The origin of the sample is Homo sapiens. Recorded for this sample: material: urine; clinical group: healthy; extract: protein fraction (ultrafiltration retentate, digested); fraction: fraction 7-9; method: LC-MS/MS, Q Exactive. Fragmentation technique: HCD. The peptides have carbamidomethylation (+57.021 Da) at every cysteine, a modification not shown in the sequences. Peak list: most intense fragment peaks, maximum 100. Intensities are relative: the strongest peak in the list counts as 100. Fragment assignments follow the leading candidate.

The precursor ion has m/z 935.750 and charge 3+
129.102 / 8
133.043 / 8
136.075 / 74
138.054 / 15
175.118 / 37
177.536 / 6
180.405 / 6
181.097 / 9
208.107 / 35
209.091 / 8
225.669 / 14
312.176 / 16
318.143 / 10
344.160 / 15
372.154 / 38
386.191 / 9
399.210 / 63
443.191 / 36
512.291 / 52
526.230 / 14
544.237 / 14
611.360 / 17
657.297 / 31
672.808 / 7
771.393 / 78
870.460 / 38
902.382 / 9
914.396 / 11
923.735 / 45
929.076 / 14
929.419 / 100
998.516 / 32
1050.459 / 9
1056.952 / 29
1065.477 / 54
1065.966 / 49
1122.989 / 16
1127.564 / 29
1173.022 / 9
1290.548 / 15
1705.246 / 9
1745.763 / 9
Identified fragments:
imm(C(cam))	133.043
imm(Y)	136.075
y1	175.118
b2-H2O	208.107
b2-NH3	209.091
y2	312.176
b3-NH3	372.154
y3	399.210
b4-NH3	443.191
y4	512.291
b5-NH3	544.237
y5	611.360
b6-H2O	657.297
y11^2+	672.808
y6	771.393
y7	870.460
precursor-H2O^3+	929.419
y8	998.516
y18-NH3^2+	1056.952
y18^2+	1065.477
y9	1127.564
y20^2+	1173.022
Peptide: QPYATNPCKDNNGGCEQVCVLSHR at M+1, low; alternatively QPYATNPCKDNN(+0.98)GGCEQVCVLSHR, very low; alternatively QPYATNPCKDN(+0.98)NGGCEQVCVLSHR, very low